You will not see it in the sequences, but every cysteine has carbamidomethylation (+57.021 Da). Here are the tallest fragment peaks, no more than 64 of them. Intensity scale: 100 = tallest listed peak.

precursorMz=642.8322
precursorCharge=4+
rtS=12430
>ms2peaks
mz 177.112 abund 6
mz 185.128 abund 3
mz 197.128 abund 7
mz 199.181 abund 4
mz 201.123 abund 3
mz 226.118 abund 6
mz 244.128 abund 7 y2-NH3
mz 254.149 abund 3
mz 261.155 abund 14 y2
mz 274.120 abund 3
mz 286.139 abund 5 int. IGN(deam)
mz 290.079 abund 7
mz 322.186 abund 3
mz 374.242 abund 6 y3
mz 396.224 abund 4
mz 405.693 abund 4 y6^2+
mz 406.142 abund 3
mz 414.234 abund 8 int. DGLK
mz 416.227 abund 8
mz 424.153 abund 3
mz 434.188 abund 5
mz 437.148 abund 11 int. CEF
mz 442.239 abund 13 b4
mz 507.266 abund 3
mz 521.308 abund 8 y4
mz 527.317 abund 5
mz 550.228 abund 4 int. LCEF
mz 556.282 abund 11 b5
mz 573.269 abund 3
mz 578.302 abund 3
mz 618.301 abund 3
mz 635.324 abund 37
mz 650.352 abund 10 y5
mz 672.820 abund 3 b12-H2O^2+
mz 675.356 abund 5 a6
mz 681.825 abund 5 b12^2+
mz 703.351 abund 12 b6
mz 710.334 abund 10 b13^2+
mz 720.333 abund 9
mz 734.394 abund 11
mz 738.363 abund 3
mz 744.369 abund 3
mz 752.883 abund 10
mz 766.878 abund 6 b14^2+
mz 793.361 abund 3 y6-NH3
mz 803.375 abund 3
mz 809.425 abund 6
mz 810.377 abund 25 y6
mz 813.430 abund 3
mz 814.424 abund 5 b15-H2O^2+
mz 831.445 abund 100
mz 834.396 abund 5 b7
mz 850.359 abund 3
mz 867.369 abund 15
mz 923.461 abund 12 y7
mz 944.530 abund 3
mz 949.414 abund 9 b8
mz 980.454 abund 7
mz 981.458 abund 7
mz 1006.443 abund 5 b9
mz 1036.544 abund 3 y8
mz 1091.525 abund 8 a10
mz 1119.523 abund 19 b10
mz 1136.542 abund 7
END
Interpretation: RIGN(deam)NFMDGLKDGIILCEFINK
Probability: 95%
Could also be: RIGNN(deam)FMDGLKDGIILCEFINK - 5%
Localization is not certain.
PTMs: deamidation on N4 | Elemental formula: C113H182N30O34S2 | Theoretical neutral mass: 2567.2876 Da | Intensity explained: 43% | Source protein: Calponin-1 (CNN1, P51911)

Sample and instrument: The sample derives from Homo sapiens. The sample: material: saphenous vein tissue; clinical group: normal saphenous vein; extract: 0.5 M NaCl extract. Proteolytic enzyme: trypsin. Fragmentation was done with HCD.